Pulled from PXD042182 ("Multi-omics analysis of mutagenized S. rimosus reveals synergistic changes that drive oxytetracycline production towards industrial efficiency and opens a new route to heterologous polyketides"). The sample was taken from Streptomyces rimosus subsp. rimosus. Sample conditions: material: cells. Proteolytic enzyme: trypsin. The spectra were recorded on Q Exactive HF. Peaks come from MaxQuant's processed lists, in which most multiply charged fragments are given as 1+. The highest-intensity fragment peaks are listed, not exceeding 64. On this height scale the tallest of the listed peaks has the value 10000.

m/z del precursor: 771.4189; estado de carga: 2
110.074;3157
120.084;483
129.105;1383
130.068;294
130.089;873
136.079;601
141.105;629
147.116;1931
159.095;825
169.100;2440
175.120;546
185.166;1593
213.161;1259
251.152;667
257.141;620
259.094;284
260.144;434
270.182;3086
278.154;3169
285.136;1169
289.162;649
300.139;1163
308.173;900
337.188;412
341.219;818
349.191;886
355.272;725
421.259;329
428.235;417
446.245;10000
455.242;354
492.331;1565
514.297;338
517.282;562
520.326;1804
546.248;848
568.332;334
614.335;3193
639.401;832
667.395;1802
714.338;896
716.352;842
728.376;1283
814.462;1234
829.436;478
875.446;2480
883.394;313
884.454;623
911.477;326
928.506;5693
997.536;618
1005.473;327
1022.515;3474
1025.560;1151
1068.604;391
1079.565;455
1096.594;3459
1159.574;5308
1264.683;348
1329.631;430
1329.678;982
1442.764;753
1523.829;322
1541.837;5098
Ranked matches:
1) VLGLHFFNPAPAMK | 0.99
Modified residues: none
Monoisotopic mass: 1540.8224 Da
Matched intensity: 77%
Backbone bonds with an ion: 12 of 13
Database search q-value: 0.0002
Taxon: Streptomyces rimosus
Precursor neutral mass: 1540.823 Da
Order taken from the database: M13-K14
Peak assignments:
185.166: a2
213.161: b2
251.152: int. LH
257.141: int. HF-CO
260.144: y2-H2O
270.182: b3
278.154: y2
285.136: int. HF
300.139: int. PAM
308.173: int. GLH
337.188: int. PAPA
349.191: y3
421.259: int. LGLH
428.235: y4-H2O
446.245: y4
455.242: int. GLHF
492.331: a5
517.282: y5
520.326: b5
546.248: int. HFFN
614.335: y6
639.401: a6
667.395: b6
728.376: y7
814.462: b7
875.446: y8
911.477: b8-NH3
928.506: b8
1022.515: y9
1025.560: b9
1068.604: a10
1079.565: b10-NH3
1096.594: b10
1159.574: y10
1264.683: b12
1329.678: y12
1442.764: y13
1541.837: prec